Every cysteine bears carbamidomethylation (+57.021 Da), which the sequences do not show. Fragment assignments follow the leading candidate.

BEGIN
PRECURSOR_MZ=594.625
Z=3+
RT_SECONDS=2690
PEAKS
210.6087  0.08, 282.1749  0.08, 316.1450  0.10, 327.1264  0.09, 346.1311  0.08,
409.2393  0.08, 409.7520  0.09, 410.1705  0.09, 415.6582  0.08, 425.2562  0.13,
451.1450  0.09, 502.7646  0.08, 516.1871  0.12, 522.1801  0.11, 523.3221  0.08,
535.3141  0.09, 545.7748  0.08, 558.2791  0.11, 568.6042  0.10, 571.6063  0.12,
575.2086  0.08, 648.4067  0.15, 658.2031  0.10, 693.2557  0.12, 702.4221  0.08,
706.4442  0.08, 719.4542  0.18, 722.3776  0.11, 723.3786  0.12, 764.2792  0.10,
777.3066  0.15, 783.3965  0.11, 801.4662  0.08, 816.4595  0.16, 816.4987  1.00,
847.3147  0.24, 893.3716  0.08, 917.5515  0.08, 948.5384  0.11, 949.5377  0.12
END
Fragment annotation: {"535.3141": "y5", "648.4067": "y6 +L", "719.4542": "y7 +A", "816.4987": "y8 +P", "917.5515": "y9 +T", "693.2557": "b7", "764.2792": "b8 +A", "702.4221": "y7-NH3", "847.3147": "b9-H2O", "451.1450": "YDGD internal", "523.3221": "PALAAV internal"}
Potential peptides:
* NGAYDGDATTPALAAVFK (0.90)
Chemical formula: C79H120N20O27 | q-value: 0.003 | From protein: TonB-dependent receptor (CCNA_03023, A0A0H3CAJ6) | Protein positions: 468-485 | Taxon: Caulobacter vibrioides

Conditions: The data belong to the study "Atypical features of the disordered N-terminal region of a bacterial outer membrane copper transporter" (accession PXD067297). The sample analysed here came from Caulobacter vibrioides NA1000. The digestion used trypsin. Spectra were acquired on timsTOF Pro.